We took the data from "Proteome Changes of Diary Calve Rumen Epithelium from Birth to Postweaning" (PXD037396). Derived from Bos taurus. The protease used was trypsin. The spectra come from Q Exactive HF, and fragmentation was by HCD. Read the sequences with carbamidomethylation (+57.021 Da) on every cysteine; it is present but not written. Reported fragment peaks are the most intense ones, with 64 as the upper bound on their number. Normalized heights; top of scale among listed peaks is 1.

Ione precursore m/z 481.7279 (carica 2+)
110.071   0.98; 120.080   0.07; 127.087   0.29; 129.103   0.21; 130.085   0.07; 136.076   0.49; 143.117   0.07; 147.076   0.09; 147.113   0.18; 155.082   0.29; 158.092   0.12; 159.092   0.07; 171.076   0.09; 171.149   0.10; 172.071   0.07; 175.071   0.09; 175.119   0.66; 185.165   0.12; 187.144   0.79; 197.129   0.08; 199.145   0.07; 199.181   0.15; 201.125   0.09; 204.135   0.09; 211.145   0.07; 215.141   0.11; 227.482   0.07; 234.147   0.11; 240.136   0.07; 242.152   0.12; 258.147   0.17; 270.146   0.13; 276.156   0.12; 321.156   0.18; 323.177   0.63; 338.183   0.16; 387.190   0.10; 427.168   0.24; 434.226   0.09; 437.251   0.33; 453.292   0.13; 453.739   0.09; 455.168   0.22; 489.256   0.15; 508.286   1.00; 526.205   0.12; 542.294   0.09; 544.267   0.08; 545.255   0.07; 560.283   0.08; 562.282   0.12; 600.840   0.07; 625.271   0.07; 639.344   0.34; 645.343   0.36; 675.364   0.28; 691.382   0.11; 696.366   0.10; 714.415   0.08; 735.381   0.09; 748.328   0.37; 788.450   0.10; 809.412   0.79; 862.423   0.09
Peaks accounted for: 110.071 [imm. H]; 136.076 [imm. Y]; 158.092 [y1-NH3]; 175.119 [y1]; 321.156 [y2-NH3]; 323.177 [y5^2+]; 338.183 [y2]; 437.251 [y3]; 455.168 [b4]; 508.286 [y4]; 526.205 [b5]; 625.271 [b6]; 645.343 [y5]
Possible identities: {"GN[Ammonia-loss]YHAVYR": "possible, 60%"}
Measured neutral mass: 961.441 Da